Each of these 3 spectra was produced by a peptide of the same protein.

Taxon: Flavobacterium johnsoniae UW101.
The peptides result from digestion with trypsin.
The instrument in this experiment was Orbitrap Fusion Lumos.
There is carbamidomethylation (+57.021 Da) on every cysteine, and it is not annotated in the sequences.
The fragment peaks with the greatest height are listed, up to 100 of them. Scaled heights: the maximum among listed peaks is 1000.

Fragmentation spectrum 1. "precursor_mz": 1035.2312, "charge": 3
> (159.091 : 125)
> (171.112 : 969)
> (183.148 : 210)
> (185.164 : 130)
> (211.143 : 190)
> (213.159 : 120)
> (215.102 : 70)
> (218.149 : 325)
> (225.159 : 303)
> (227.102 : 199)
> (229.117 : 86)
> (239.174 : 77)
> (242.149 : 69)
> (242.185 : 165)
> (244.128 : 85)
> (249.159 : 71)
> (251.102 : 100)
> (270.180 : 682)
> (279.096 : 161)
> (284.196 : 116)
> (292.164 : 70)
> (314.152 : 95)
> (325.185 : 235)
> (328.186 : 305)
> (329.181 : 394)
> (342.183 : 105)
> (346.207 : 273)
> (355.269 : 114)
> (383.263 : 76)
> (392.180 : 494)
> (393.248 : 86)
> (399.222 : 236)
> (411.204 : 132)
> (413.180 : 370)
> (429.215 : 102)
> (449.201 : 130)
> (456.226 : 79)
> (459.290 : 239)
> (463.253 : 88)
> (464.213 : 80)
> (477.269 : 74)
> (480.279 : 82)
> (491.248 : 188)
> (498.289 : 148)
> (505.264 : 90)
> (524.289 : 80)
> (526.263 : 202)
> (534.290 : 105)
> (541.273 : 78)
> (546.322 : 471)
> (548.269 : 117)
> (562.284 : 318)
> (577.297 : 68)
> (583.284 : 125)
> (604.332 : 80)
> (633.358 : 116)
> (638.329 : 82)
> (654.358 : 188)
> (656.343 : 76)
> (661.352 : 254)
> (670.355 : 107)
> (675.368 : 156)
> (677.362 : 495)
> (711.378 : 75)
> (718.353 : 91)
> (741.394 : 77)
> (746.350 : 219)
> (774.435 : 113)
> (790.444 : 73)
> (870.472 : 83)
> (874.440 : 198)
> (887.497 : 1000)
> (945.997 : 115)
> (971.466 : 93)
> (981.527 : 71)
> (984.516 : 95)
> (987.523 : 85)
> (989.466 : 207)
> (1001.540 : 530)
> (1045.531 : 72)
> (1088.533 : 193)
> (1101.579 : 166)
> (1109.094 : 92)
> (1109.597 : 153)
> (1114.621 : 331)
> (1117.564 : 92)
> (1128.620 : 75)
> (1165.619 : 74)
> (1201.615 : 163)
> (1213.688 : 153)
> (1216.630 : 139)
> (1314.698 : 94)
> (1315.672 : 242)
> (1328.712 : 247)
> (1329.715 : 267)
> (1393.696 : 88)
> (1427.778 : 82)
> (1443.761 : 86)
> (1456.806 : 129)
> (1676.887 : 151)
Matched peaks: 159.091: immonium W | 171.112: b2 | 183.148: int(PI-CO) | 185.164: int(VL-CO) | 211.143: int(PI) | 213.159: int(VL) | 215.102: int(DV) | 218.149: y2 | 227.102: int(PE) | 229.117: int(LD) | 242.149: int(LQ) | 242.185: a3 | 244.128: int(KD) | 251.102: int(DY-CO) | 270.180: b3 | 279.096: int(DY) | 284.196: int(AVL) | 292.164: int(YK) | 325.185: int(INP) | 328.186: int(VLD) | 329.181: y3-NH3 | 342.183: int(PIM) | 346.207: y3 | 355.269: a4 | 383.263: b4 | 392.180: int(LDY) | 399.222: int(AVLD) | 413.180: int(PEW) | 429.215: int(PIMS) | 456.226: int(NPIM) | 459.290: y4 | 464.213: int(GYKD) | 480.279: b5-H2O | 491.248: int(VLDY) | 498.289: b5 | 505.264: int(LDYL) | 526.263: int(PEWL) | 541.273: int(KPEW) | 546.322: y5 | 583.284: int(PEWLG) | 633.358: a6 | 656.343: y12-NH3(2+) | 661.352: b6 | 670.355: int(PIMSLQ) | 677.362: y6 | 746.350: int(PEWLGY) | 774.435: b7 | 790.444: y7 | 870.472: y8-NH3 | 887.497: y8 | 945.997: b16(2+) | 984.516: y9-NH3 | 1001.540: y9 | 1101.579: y19(2+) | 1109.094: b19(2+) | 1109.597: b19(2+) M+1 | 1114.621: y10 | 1128.620: b10 | 1165.619: y20(2+) | 1213.688: y11 | 1314.698: b11 | 1328.712: y12 | 1329.715: y12 M+1 | 1427.778: b12 | 1443.761: b25(2+) | 1456.806: y13 | 1676.887: y15
What it could be: {"VAVLDYLKPEWLGYKDVINPIMSLQAK": "almost certain"}

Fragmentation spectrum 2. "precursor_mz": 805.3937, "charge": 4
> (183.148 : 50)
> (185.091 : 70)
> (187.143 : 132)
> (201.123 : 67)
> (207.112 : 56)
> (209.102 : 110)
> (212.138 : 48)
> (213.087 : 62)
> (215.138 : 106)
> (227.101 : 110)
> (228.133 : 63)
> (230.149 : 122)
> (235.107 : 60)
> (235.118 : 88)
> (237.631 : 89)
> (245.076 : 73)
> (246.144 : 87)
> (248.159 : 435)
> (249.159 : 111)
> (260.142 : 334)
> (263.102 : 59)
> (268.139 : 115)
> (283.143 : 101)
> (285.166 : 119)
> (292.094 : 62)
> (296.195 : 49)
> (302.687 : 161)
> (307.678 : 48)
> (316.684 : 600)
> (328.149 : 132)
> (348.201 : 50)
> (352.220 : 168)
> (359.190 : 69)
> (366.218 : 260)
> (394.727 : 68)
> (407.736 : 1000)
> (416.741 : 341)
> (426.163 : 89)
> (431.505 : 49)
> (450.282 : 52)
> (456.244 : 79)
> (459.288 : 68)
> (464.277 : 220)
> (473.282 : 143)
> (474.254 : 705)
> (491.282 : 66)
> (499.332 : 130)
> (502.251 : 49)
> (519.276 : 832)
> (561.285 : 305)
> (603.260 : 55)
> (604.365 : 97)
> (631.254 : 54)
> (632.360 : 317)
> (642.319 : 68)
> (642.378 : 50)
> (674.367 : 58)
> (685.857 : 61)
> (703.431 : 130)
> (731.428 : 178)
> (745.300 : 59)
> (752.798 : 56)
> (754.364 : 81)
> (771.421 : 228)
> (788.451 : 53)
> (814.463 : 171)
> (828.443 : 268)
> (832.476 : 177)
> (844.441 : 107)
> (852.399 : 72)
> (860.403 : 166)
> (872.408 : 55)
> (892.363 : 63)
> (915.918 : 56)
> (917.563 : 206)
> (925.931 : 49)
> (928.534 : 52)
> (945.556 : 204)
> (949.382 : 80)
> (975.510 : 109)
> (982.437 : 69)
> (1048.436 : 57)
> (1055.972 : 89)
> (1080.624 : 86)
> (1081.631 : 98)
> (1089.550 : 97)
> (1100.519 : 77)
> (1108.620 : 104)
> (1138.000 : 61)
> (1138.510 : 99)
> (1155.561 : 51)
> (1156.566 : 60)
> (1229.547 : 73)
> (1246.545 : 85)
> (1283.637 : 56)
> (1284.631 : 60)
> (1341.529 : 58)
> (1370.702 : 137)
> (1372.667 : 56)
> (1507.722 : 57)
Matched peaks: 185.091: int(SP) | 187.143: int(TL-CO) | 201.123: int(VT) | 213.087: int(PD) | 215.138: int(TL) | 227.101: int(EP) | 230.149: y2-H2O | 235.107: int(FD-CO) | 235.118: int(PH) | 237.631: y4(2+) | 245.076: int(DE) | 248.159: y2 | 260.142: b4(2+) | 263.102: int(FD) | 268.139: b2-NH3 | 285.166: b2 | 307.678: b5-H2O(2+) | 316.684: b5(2+) | 328.149: int(PET) | 348.201: int(PHL) | 359.190: y3-H2O | 366.218: b6(2+) | 407.736: b7-H2O(2+) | 416.741: b7(2+) | 426.163: int(YFD) | 456.244: y4-H2O | 464.277: b8-H2O(2+) | 473.282: b8(2+) | 474.254: y4 | 491.282: a4 | 502.251: b4-NH3 | 519.276: b4 | 561.285: y5 | 604.365: a5 | 631.254: int(PDHSGH) | 632.360: b5 | 642.319: y12(2+) | 674.367: y6 | 685.857: b11(2+) | 703.431: a6 | 731.428: b6 | 754.364: y14(2+) | 771.421: y7 | 814.463: b7-H2O | 828.443: y8 | 832.476: b7 | 860.403: y16(2+) | 915.918: y17-H2O(2+) | 917.563: a8 | 928.534: b8-NH3 | 945.556: b8 | 975.510: y9 | 982.437: y18(2+) | 1055.972: y19(2+) | 1080.624: a9 | 1081.631: a9 M+1 | 1089.550: y10 | 1108.620: b9 | 1283.637: y12 | 1284.631: y12 M+1 | 1507.722: y14
What it could be: {"QRPHLVTLYFDEPDHSGHNFGPLSPETK": "highly likely"}

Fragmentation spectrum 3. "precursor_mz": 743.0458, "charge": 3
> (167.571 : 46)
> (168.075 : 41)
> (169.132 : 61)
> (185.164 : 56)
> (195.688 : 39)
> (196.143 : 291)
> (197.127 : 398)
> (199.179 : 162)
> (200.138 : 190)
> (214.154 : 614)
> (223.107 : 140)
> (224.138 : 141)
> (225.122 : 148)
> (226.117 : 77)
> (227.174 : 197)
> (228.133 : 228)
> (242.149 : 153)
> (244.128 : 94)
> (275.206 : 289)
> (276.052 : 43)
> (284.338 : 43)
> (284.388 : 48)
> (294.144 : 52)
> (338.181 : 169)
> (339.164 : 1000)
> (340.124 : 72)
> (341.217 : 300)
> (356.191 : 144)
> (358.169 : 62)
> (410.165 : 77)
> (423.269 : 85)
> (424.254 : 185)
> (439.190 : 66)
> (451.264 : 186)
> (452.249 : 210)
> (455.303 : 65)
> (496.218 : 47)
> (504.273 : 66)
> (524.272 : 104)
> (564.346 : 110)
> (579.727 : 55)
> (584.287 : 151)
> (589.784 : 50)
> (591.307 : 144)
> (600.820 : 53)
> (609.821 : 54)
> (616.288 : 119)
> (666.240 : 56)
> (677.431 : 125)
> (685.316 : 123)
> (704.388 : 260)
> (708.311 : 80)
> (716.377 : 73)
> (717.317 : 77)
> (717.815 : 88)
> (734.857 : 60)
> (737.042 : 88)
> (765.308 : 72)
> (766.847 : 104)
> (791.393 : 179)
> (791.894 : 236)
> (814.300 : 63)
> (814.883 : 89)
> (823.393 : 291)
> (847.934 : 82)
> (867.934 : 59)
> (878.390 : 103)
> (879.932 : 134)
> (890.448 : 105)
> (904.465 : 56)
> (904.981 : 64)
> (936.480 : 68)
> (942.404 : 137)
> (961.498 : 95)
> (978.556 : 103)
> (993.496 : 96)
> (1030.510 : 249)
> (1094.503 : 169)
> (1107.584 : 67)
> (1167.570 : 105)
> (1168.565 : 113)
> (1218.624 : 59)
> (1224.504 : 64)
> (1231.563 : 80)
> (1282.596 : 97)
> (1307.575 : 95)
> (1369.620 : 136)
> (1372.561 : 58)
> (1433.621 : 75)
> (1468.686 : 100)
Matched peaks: 199.179: int(LI-CO) | 200.138: int(IN-CO) | 214.154: a2 | 224.138: b2-H2O | 225.122: b2-NH3 | 227.174: int(LI) | 228.133: int(IN) | 242.149: b2 | 244.128: y4-NH3(2+) | 275.206: y2 | 338.181: b3-H2O | 339.164: b3-NH3 | 340.124: int(SDH) | 341.217: int(INL) | 356.191: b3 | 358.169: int(NDK) | 439.190: int(VSDH) | 451.264: b4-H2O | 452.249: b4-NH3 | 504.273: y4 | 564.346: b5-H2O | 584.287: y11-CH4SO(2+) | 591.307: y5 | 616.288: y11(2+) | 677.431: b6-H2O | 685.316: y13-CH4SO(2+) | 704.388: y6 | 708.311: y13-H2O(2+) | 717.317: y13(2+) | 717.815: y13(2+) M+1 | 737.042: precursor-H2O(3+) | 766.847: y14(2+) | 791.393: y15-CH4SO(2+) | 791.894: y15-CH4SO(2+) M+1 | 814.883: y15-NH3(2+) | 823.393: y15(2+) | 847.934: y16-CH4SO(2+) | 879.932: y16(2+) | 890.448: y8 | 936.480: y17(2+) | 961.498: y18-CH4SO(2+) | 978.556: b9-H2O | 993.496: y18(2+) | 1030.510: y10-CH4SO | 1094.503: y10 | 1167.570: y11-CH4SO | 1168.565: y11-CH4SO M+1 | 1231.563: y11 | 1282.596: y12-CH4SO | 1369.620: y13-CH4SO | 1433.621: y13 | 1468.686: y14-CH4SO
What it could be: {"QINLIIVSDHGM[+15.9949]ADISNDKK": "almost certain"}

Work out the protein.
Phosphodiesterase I (Fjoh_1841, A5FIV0).

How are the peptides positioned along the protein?
QRPHLVTLYFDEPDHSGHNFGPLSPETK (177-204), QINLIIVSDHGMADISNDKK (229-248), VAVLDYLKPEWLGYKDVINPIMSLQAK (249-275).

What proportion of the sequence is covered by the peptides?
Out of 400 residues, 75; that is 19%.